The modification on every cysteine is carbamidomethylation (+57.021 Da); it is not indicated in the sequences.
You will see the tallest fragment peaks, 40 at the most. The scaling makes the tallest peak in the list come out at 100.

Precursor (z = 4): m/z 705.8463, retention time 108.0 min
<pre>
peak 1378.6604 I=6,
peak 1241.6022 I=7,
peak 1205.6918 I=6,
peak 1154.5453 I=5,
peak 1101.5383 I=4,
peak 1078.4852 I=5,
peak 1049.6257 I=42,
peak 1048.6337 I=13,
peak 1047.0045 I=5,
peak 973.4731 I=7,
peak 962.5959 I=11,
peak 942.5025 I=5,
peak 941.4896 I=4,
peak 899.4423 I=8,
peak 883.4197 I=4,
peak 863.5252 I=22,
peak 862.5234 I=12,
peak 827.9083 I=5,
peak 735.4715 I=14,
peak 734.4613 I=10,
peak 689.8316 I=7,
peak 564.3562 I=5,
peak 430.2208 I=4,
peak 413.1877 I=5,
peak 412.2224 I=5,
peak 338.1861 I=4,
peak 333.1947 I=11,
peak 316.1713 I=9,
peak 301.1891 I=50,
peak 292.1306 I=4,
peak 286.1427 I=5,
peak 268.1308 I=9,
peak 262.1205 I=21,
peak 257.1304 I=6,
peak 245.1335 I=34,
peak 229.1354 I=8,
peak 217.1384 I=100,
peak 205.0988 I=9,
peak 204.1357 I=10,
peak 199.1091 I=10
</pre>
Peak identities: none made
Rank 1: not identified
Precursor neutral mass: 2819.356 Da

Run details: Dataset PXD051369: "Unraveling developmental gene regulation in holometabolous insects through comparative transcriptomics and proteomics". The sample was sourced from Bombyx mori. Sample details: material: whole animal; time: egg, freshly laid (white); stage: egg. Proteins were digested with trypsin. The mass spectrometer used was Orbitrap Exploris 480, with HCD as the fragmentation method.